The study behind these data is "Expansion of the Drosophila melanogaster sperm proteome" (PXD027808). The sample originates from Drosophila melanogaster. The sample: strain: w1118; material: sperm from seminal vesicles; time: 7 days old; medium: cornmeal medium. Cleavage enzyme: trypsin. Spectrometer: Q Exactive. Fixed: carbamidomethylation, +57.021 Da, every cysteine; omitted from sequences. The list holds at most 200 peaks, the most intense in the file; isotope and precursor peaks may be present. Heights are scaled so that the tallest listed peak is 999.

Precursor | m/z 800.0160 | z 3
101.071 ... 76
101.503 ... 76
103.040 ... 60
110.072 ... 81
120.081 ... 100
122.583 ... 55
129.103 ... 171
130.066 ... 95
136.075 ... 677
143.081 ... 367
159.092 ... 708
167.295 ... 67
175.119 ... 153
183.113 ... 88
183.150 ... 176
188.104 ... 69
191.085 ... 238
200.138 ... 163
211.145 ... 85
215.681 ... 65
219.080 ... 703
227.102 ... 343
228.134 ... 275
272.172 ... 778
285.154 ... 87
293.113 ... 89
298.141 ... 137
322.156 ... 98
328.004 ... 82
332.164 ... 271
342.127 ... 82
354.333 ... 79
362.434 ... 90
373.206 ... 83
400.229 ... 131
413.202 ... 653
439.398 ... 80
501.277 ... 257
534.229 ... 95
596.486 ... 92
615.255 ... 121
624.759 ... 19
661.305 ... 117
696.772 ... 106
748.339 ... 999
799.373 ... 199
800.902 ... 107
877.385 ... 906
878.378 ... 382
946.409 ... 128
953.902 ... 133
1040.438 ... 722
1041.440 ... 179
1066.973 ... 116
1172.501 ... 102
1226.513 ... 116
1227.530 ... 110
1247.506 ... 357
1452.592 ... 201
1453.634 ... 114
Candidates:
- SMISDPISDPEWYESCTQPR 99%
Mods: only the fixed ones; Formula: C102H152N26O37S2; Calculated monoisotopic mass: 2397.0253 Da; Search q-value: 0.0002; Protein match: Dynein axonemal heavy chain 7 (Dhc36C, A0A6H2EJG3); Residues: 3541-3560; Organism: Drosophila melanogaster; Stretches of unproven order: S1-M2, S4-D5, P6-D9, P10-E11
Ion assignments: 101.07 (imm. Q); 136.08 (imm. Y); 159.09 (imm. W); 175.12 (y1); 183.15 (internal PI-CO); 191.09 (a2); 211.15 (internal PI); 219.08 (b2); 227.10 (internal PE); 272.17 (y2); 293.11 (internal YE); 322.16 (y5-H2O++); 332.16 (b3); 342.13 (internal DPE); 400.23 (y3); 413.20 (internal ISDP); 501.28 (y4); 534.23 (b5); 661.31 (y5); 748.34 (y6); 877.39 (y7); 946.41 (b9); 1040.44 (y8); 1041.44 (y8 13C); 1172.50 (b11); 1226.51 (y9); 1452.59 (y11)